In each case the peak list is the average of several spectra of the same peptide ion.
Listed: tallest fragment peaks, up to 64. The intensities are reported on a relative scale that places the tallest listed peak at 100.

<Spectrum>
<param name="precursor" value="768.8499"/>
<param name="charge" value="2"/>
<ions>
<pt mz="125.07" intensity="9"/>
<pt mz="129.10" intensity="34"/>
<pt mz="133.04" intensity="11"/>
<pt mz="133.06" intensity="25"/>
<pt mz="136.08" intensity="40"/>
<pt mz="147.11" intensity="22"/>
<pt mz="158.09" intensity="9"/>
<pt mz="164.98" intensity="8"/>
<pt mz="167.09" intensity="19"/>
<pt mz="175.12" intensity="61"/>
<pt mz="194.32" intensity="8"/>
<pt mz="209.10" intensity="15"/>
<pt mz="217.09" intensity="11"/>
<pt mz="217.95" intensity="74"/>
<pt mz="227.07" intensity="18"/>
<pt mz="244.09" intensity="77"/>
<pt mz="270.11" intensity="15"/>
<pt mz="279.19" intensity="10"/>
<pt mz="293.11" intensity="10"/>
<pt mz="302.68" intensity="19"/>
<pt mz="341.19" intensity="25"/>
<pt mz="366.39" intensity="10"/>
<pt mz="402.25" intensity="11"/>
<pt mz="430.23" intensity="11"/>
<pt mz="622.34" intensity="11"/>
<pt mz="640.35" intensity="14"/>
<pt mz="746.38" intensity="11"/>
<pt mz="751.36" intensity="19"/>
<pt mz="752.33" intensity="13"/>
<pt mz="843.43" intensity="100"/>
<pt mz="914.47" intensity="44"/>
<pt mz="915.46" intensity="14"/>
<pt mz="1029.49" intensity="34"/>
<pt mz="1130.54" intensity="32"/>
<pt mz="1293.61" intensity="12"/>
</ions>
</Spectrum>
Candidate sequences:
#1 DQYTDAPSQEQVR: very high
PTMs: none
Molecular formula: C63H97N19O26
Matched intensity: 55%
Bonds covered: 8 of 12
Residues the ladder does not order: D1-Q2, S8-E10, Q11-V12
Peaks accounted for: 843.43 is y7, 244.09 is b2, 175.12 is y1, 914.47 is y8, 136.08 is immonium Y, 1029.49 is y9, 1130.54 is y10, 227.07 is b2-NH3, 915.46 is y8 M+1, 1293.61 is y11, 402.25 is y3, 217.09 is internal TD, 746.38 is y6, 158.09 is y1-NH3

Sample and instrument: Origin (species): Escherichia coli. How were the ions fragmented? By HCD.